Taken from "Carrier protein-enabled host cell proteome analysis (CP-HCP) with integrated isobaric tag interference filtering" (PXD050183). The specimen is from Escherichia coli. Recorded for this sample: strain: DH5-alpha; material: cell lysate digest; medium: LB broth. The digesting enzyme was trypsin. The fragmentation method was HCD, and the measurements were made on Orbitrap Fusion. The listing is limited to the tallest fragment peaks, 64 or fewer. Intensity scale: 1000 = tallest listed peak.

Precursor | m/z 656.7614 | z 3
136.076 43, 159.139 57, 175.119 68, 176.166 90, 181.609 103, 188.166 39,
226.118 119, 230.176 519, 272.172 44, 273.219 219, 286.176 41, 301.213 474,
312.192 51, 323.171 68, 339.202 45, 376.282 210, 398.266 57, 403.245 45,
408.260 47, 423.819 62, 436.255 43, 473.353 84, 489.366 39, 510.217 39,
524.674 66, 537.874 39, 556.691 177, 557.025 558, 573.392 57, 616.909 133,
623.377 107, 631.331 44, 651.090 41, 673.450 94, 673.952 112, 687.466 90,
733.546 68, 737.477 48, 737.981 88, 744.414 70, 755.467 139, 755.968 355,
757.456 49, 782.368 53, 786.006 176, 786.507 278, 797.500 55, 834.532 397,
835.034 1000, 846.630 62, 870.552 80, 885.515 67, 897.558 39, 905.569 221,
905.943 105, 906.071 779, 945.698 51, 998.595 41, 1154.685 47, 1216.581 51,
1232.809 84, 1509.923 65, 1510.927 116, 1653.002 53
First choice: [TMT6plex]-APPQISAEVLK[TMT6plex]K[TMT6plex]
Certainty: very strong
PTMs: a TMT 6/10/11-plex tag on the N-terminus, a TMT 6/10/11-plex tag on K11 and a TMT 6/10/11-plex tag on K12
Molecular formula: C82[13C]12H161N18[15N]3O23
Precursor mass error: +12.0 ppm
Intensity explained: 35%
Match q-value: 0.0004
Protein's organism: Escherichia coli
Neutral mass: 1967.262 Da
Specificity: one end was not made by the enzyme
Interpreted peaks:
  301.21 b1
  834.53 y11^2
  786.51 y10^2+i
  273.22 a1
  376.28 y1
  556.69 y11^3
  786.01 y10^2
  616.91 y7^2
  673.95 y8^2+i
  623.38 b4
  673.45 y8^2
  473.35 y4^2
  1232.81 y7
  733.55 y2
  846.63 y3
  423.82 y3^2
  398.27 b2
  573.39 y6^2
  945.70 y4
  737.48 y9^2
  651.09 prec-NH3^3
  537.87 y5^2